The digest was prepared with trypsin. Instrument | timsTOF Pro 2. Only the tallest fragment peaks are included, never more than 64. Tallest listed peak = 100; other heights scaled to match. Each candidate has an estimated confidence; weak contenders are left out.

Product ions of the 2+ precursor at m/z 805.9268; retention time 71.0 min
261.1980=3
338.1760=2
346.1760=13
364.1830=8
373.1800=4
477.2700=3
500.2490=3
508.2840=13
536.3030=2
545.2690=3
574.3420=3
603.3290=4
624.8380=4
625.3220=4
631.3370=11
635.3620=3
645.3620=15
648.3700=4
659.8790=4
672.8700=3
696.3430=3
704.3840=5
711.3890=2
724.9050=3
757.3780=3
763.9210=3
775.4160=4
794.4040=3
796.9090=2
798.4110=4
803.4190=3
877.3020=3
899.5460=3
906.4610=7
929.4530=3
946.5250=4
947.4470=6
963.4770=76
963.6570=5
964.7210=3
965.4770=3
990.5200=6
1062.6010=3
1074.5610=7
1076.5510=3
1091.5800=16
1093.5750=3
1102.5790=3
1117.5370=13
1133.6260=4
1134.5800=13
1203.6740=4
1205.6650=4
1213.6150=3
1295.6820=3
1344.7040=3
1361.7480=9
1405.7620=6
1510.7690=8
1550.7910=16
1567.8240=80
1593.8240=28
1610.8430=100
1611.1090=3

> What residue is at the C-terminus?
R (arginine).

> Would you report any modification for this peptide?
Yes. Modification entry: carbamylation on K5.

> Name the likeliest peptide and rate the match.
YSLIK[+43.0058]GNFHAVYR
How sure: good, 90%

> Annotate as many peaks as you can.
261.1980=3 n/a
338.1760=2 y2
346.1760=13 b3-H2O
364.1830=8 b3
373.1800=4 n/a
477.2700=3 b4
500.2490=3 n/a
508.2840=13 y4
536.3030=2 n/a
545.2690=3 n/a
574.3420=3 n/a
603.3290=4 n/a
624.8380=4 n/a
625.3220=4 n/a
631.3370=11 b5-NH3
635.3620=3 n/a
645.3620=15 n/a
648.3700=4 b5
659.8790=4 n/a
672.8700=3 n/a
696.3430=3 n/a
704.3840=5 n/a
711.3890=2 n/a
724.9050=3 n/a
757.3780=3 n/a
763.9210=3 n/a
775.4160=4 n/a
794.4040=3 n/a
796.9090=2 parent-H2O++
798.4110=4 n/a
803.4190=3 n/a
877.3020=3 n/a
899.5460=3 n/a
906.4610=7 y7
929.4530=3 n/a
946.5250=4 n/a
947.4470=6 n/a
963.4770=76 y8
963.6570=5 n/a
964.7210=3 n/a
965.4770=3 n/a
990.5200=6 n/a
1062.6010=3 n/a
1074.5610=7 n/a
1076.5510=3 n/a
1091.5800=16 n/a
1093.5750=3 n/a
1102.5790=3 n/a
1117.5370=13 y9-NH3
1133.6260=4 n/a
1134.5800=13 y9
1203.6740=4 n/a
1205.6650=4 n/a
1213.6150=3 n/a
1295.6820=3 n/a
1344.7040=3 n/a
1361.7480=9 n/a
1405.7620=6 n/a
1510.7690=8 n/a
1550.7910=16 n/a
1567.8240=80 n/a
1593.8240=28 n/a
1610.8430=100 parent
1611.1090=3 n/a